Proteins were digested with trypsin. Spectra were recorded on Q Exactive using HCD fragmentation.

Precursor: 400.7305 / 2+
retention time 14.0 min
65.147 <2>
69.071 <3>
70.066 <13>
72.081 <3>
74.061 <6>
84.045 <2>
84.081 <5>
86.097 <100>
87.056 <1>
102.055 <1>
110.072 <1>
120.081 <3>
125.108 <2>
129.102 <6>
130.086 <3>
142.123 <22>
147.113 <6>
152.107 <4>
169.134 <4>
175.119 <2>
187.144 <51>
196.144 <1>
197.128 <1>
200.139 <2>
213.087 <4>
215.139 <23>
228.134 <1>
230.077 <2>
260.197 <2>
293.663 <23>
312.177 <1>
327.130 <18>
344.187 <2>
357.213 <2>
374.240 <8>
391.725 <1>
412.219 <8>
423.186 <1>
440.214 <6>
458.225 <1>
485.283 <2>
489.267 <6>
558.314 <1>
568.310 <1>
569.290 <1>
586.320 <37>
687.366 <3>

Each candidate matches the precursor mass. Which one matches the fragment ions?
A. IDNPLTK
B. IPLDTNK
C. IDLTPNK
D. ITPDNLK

Candidate D.

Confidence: firm, 99%
Assigned peaks: y1 (147.11), y2 (260.20), y3 (374.24), y4 (489.27), y5 (586.32), y5++ (293.66), y6 (687.37), y6++ (344.19), b2 (215.14), y1-H2O (129.10), y1-NH3 (130.09), y3-NH3 (357.21), y5-H2O (568.31), y5-NH3 (569.29), b2-H2O (197.13), a2 (187.14), prec-H2O++ (391.73), internal NL-CO (200.14), internal PD (213.09), internal NL (228.13), internal DN (230.08), internal PDN (327.13), internal PDNL (440.21), immonium P (70.07), immonium T (74.06), immonium K-NH3 (84.08), immonium L/I (86.10), immonium N (87.06)